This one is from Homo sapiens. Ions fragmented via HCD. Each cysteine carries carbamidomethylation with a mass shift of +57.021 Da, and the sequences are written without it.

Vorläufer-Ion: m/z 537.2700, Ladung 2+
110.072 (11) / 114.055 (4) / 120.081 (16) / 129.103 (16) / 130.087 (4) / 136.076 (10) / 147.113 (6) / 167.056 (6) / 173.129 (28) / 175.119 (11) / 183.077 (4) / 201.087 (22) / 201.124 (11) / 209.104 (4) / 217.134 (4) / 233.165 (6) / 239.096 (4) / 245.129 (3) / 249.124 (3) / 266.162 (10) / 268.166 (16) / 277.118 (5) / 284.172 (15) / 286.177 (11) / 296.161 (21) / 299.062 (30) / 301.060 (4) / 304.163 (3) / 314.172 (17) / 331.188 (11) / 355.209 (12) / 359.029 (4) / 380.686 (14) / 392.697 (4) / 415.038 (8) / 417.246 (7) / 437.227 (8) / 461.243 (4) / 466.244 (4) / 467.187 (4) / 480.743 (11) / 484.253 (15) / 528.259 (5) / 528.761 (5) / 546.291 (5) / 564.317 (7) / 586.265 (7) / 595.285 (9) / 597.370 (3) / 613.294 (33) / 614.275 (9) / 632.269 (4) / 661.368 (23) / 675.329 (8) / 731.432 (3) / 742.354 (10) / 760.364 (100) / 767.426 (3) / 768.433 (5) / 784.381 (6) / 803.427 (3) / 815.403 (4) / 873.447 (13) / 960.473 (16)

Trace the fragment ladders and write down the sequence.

The 2+ precursor at m/z 537.2700 corresponds to a neutral mass of 1072.525 Da.

y-ion ladder, read starting at the C-terminus, from H2O plus a proton (19.018):
y1 147.113: +128.095 = K
y2 284.172: +137.059 = H
y3 355.209: +71.037 = A
y4 484.253: +129.044 = E
y5 613.294: +129.041 = E
y6 760.364: +147.070 = F
y7 873.447: +113.083 = L/I
y8 960.473: +87.026 = S
MH+ minus the last y ion: 113.06 = A with the terminal +42.01

Beginning at a proton (1.007), read the b ions from the N-terminus:
b1 114.055: +113.048 = A with the terminal +42.01
b2 201.087: +87.032 = S
b3 314.172: +113.085 = L/I
b4 461.243: +147.071 = F

Sequence matched: [Acetyl]-ASLFEEAHK (theoretical mass 1072.519 Da). Telling L from I takes more than these masses.

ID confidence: 99%
Fragment matches: 110.07 -> imm H, 114.06 -> b1+, 120.08 -> imm F, 129.10 -> y1-H2O+, 130.09 -> y1-NH3+, 147.11 -> y1+, 173.13 -> internal SL-CO, 183.08 -> b2-H2O+, 201.09 -> b2+, 201.12 -> internal SL, 209.10 -> internal AH, 249.12 -> internal FE-CO, 266.16 -> y2-H2O+, 277.12 -> internal FE, 284.17 -> y2+, 286.18 -> a3+, 296.16 -> b3-H2O+, 314.17 -> b3+, 355.21 -> y3+, 380.69 -> y6++, 437.23 -> y7++, 461.24 -> b4+, 466.24 -> y4-H2O+, 467.19 -> internal EEAH, 480.74 -> y8++, 484.25 -> y4+, 528.26 -> prec-H2O++, 528.76 -> prec-H2O++ 13C, 595.29 -> y5-H2O+, 613.29 -> y5+, 742.35 -> y6-H2O+, 760.36 -> y6+, 873.45 -> y7+, 960.47 -> y8+